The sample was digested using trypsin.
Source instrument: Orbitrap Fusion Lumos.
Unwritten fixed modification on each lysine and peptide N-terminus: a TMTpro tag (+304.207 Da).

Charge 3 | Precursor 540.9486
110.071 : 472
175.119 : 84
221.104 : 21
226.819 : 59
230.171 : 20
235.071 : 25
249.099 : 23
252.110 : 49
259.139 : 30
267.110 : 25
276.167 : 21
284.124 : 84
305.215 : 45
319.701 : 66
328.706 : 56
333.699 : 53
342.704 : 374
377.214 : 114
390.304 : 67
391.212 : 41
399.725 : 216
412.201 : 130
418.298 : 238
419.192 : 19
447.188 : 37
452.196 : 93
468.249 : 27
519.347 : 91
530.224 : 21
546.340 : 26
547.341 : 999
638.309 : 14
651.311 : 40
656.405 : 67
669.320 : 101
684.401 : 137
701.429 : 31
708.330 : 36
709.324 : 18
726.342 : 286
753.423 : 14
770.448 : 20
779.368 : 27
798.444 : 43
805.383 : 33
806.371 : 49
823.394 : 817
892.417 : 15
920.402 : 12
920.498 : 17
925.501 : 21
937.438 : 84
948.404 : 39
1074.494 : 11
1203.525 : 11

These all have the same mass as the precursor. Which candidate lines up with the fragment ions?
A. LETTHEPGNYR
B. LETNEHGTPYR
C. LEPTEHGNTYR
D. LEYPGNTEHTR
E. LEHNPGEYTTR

E
Compare the matched b and y ions: 5 for A, 5 for B, 5 for C, 6 for D and 15 for E.

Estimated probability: 99%
Annotation:
- 110.07: imm H
- 175.12: y1
- 249.10: int. EH-H2O
- 252.11: int. HN
- 259.14: y2-NH3
- 267.11: int. EH
- 276.17: y2
- 284.12: int. PGE
- 305.22: intact tag
- 333.70: b3-H2O++
- 342.70: b3++
- 377.21: y3
- 390.30: a1
- 391.21: b4-NH3++
- 399.73: b4++
- 412.20: y7++
- 418.30: b1
- 447.19: int. PGEY
- 468.25: b6-NH3++
- 519.35: a2
- 547.34: b2
- 651.31: y5-H2O
- 656.41: a3
- 669.32: y5
- 684.40: b3
- 708.33: y6-H2O
- 726.34: y6
- 770.45: a4
- 798.44: b4
- 805.38: y7-H2O
- 806.37: y7-NH3
- 823.39: y7
- 920.40: y8-NH3
- 937.44: y8
- 1074.49: y9